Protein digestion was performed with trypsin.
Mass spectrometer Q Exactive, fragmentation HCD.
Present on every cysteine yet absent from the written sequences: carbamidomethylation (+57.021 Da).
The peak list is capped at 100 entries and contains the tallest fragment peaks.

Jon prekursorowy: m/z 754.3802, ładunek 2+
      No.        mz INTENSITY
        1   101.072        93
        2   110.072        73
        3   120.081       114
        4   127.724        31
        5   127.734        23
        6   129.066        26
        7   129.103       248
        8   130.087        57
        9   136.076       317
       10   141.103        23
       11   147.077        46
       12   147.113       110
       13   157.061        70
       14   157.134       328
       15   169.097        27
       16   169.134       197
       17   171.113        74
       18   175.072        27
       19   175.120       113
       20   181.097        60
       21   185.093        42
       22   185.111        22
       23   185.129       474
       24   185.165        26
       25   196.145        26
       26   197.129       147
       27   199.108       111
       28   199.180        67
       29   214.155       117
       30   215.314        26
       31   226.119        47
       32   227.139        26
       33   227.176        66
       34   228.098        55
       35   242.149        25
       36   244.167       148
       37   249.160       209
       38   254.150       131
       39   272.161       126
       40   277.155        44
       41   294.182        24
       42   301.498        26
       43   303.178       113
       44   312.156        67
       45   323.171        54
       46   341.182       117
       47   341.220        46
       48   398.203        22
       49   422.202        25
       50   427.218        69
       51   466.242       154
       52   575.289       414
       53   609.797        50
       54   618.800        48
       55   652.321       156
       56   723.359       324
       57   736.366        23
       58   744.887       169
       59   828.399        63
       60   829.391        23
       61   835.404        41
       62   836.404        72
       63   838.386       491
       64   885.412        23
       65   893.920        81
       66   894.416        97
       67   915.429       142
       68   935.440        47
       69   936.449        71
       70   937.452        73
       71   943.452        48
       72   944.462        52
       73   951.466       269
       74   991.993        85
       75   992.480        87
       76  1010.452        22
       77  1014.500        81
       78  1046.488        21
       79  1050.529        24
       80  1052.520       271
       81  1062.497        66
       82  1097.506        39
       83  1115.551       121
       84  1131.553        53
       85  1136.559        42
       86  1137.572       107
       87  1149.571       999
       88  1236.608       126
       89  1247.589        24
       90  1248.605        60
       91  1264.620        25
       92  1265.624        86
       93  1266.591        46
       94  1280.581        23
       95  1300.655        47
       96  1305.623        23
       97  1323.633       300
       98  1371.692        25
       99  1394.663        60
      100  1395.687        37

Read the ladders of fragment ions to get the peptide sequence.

Taking the precursor at m/z 754.3802 with its charge of 2+, we get a neutral mass of 1506.746 Da.

y ions: C-terminus first, starting mass water plus a proton (19.018):
y1 175.120: +156.102 = R
y? 303.178: +128.058 = possibly Q, or A + G
y? 466.242: +163.064 = Y
y? 652.321: +186.079 = W
y? 723.359: +71.038 = A
y? 838.386: +115.027 = D
y? 951.466: +113.080 = L/I
y? 1052.520: +101.054 = T
y? 1149.571: +97.051 = P
y? 1236.608: +87.037 = S
y? 1323.633: +87.025 = S
y? 1394.663: +71.030 = A
MH+ minus the last y ion: 113.09 = L/I

Starting from a proton (1.007), the b series reads from the N-terminus:
b2 185.129: +184.122 = possibly A + L/I
b3 272.161: +87.032 = S

The steps fix LASSPTLDAWY[128.058 Da]R, where a mass stands for residues that they leave open. Mass does not tell L from I, so L stands for either.

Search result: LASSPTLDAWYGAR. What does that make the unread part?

GA weighs 128.059, for the gap of 128.058.
Peptide mass: 1506.747 Da (calculated).

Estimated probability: 0.99
Annotation:
| m/z | ion |
|---|---|
| 175.120 | y(1) +R |
| 303.178 | y(3) +GA |
| 466.242 | y(4) +Y |
| 652.321 | y(5) +W |
| 723.359 | y(6) +A |
| 838.386 | y(7) +D |
| 951.466 | y(8) +L |
| 1052.520 | y(9) +T |
| 1149.571 | y(10) +P |
| 575.289 | y(10)++ |
| 1236.608 | y(11) +S |
| 618.800 | y(11)++ |
| 1323.633 | y(12) +S |
| 1394.663 | y(13) +A |
| 185.129 | b(2) +LA |
| 272.161 | b(3) +S |
| 1131.553 | y(10)-H2O |
| 609.797 | y(11)-H2O++ |
| 1305.623 | y(12)-H2O |
| 254.150 | b(3)-H2O |
| 341.182 | b(4)-H2O |
| 157.134 | a(2) |
| 244.167 | a(3) |
| 101.072 | int(GA-CO) |
| 129.066 | int(GA) |
| 147.077 | int(SS-CO) |
| 157.061 | int(SS-H2O) |
| 171.113 | int(PT-CO) |
| 175.072 | int(SS) |
| 181.097 | int(PT-H2O) |
| 185.093 | int(SP) |
| 199.108 | int(PT) |
| 427.218 | int(PTLD) |
| 136.076 | imm Y |